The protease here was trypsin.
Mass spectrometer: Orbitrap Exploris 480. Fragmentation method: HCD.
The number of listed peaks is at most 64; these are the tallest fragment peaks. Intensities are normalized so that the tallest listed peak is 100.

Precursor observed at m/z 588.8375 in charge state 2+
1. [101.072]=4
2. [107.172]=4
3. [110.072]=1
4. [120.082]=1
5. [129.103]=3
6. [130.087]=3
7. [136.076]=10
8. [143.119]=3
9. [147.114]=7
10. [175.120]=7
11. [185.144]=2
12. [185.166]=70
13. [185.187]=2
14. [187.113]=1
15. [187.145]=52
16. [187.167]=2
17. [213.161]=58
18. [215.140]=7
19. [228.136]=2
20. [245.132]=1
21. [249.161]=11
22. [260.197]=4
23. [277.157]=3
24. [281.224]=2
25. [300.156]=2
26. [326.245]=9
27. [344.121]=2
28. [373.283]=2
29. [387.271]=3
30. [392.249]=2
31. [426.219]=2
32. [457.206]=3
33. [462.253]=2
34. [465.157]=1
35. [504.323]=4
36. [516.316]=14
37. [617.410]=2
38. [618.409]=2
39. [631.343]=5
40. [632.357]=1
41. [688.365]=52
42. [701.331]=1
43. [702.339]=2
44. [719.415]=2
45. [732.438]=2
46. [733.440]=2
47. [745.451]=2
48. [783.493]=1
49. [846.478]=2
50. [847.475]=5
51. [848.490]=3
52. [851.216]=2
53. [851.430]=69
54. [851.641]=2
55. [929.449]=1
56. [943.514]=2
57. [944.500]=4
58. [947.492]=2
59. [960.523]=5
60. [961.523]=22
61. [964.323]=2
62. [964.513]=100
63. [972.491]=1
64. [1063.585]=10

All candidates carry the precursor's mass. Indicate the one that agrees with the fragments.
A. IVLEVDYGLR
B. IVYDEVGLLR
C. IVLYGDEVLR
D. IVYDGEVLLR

C, sequence IVLYGDEVLR. Matched b and y fragment ions: 7 for A, 4 for B, 11 for C and 4 for D.

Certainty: almost certain, 99%
Annotated peaks: imm. Y 136.076, y1 175.120, a2 185.166, b2 213.161, int LY-CO 249.161, int LY 277.157, b3 326.245, y3 387.271, y7++ 426.219, y4 516.316, y5 631.343, y6 688.365, y7 851.430, y8-NH3 947.492, y8 964.513, y9 1063.585